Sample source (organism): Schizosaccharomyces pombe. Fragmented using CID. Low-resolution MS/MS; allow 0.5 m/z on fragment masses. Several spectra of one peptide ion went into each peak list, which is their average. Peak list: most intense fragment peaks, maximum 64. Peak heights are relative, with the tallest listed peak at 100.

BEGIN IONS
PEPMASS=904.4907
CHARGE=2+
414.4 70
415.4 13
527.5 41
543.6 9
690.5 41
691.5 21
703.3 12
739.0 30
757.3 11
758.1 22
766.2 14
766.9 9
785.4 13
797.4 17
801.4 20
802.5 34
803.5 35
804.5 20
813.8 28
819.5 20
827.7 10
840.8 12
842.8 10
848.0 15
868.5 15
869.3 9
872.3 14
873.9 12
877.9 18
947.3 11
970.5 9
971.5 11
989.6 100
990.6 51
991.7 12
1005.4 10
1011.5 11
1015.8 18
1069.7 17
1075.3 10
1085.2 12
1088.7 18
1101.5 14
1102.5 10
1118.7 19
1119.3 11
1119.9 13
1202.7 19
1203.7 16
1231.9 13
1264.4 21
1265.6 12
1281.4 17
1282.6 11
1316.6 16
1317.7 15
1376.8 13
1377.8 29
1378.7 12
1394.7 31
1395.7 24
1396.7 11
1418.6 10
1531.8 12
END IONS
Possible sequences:
* YINTNNVWLYLPAVK 99%
Modified residues: none
Chemical formula: C87H130N20O22
Calculated mass: 1806.9669 Da
Intensity explained: 60%
Cleavages seen: 9 of 14
Taxon: Schizosaccharomyces pombe
Fragment ions: 414.4 y(4) | 415.4 y(4) M+1 | 527.5 y(5) | 690.5 y(6) | 691.5 y(6) M+1 | 703.3 b(6)-NH3 | 801.4 b(7)-H2O | 802.5 b(7)-NH3 | 803.5 y(7) | 804.5 y(7) M+1 | 819.5 b(7) | 989.6 y(8) | 990.6 y(8) M+1 | 1005.4 b(8) | 1088.7 y(9) | 1101.5 b(9)-NH3 | 1102.5 b(9)-NH3 M+1 | 1118.7 b(9) | 1202.7 y(10) | 1203.7 y(10) M+1 | 1316.6 y(11) | 1317.7 y(11) M+1 | 1376.8 b(11)-H2O | 1377.8 b(11)-NH3 | 1378.7 b(11)-NH3 M+1 | 1394.7 b(11) | 1395.7 b(11) M+1 | 1531.8 y(13)